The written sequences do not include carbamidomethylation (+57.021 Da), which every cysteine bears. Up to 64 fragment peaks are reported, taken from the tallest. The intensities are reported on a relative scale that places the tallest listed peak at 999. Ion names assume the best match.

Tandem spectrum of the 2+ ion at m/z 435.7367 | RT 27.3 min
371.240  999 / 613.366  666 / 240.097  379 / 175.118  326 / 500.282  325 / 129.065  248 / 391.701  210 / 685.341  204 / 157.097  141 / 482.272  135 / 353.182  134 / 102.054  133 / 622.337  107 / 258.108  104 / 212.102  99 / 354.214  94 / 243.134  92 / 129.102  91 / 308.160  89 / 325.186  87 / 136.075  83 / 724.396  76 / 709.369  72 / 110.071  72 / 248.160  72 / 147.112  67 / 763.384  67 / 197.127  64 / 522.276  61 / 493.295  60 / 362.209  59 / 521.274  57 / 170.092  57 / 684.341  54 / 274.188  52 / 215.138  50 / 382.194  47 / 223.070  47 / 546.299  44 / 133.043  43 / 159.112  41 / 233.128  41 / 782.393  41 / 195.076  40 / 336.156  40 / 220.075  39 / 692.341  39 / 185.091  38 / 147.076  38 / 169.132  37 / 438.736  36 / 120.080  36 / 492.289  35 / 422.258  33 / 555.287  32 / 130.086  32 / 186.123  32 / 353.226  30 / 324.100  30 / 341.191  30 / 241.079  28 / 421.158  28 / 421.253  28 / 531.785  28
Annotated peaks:
a1	102.054
int(PV-CO)	169.132
y1	175.118
int(PV)	197.127
int(LE-CO)	215.138
b2-H2O	240.097
b2-NH3	241.079
int(LE)	243.134
b2	258.108
y2	274.188
b3-H2O	353.182
y3-H2O	353.226
y3-NH3	354.214
y6-H2O 2+	362.209
y3	371.240
y4-H2O	482.272
y4	500.282
y5	613.366
y6-NH3	724.396
Peptide candidates: {"EQLEPVR": "very strong"}
Modifications: none | Mass error: -2.1 ppm | Backbone bonds with an ion: 5 of 6 | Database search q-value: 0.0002 | Protein match: Beta,beta-carotene 15,15'-dioxygenase (BCO1, Q9HAY6) | Location: 11-17 | Taxon: Homo sapiens | Measured neutral mass: 869.459 Da | Residues the ladder does not order: E1-Q2

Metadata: The sample derives from Homo sapiens. Experimental condition: material: retinal pigment epithelium, organelle-enriched fraction; clinical group: no AMD (Minnesota Grading System stage 1). Peptides were produced with trypsin as the protease. Analysis was carried out on Orbitrap Fusion Lumos.